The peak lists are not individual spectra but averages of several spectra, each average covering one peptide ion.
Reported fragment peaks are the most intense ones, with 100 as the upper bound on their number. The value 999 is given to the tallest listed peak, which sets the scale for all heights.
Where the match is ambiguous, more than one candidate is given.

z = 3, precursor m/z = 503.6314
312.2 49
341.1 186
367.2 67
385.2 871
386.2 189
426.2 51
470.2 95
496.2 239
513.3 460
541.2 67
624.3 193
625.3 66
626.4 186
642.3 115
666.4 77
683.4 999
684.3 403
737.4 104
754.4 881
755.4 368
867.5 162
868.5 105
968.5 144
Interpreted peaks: {"y3-H2O": 367.2, "y3": 385.2, "y3 isotope": 386.2, "b5": 470.2, "y4-NH3": 496.2, "y4": 513.3, "b6": 541.2, "b7-H2O": 624.3, "b7-H2O isotope": 625.3, "y5": 626.4, "b7": 642.3, "y6-NH3": 666.4, "y6": 683.4, "y6 isotope": 684.3, "b8-H2O or y7-NH3": 737.4, "y7": 754.4, "y8": 867.5, "y8 isotope": 868.5, "y9": 968.5}
Assignment: AVLDAATIAGLQPLR (confidence 0.99)
Modifications: none; Chemical formula: C67H117N19O20; Calculated monoisotopic mass: 1507.8722 Da; Intensity explained: 89%; Bond coverage: 8 of 14; Order not fixed by the main ion series: A1-A5, P13-R15

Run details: The sample comes from Zea mays. Spectra were acquired by HCD fragmentation. Expect fragment mass errors of up to 0.5 m/z.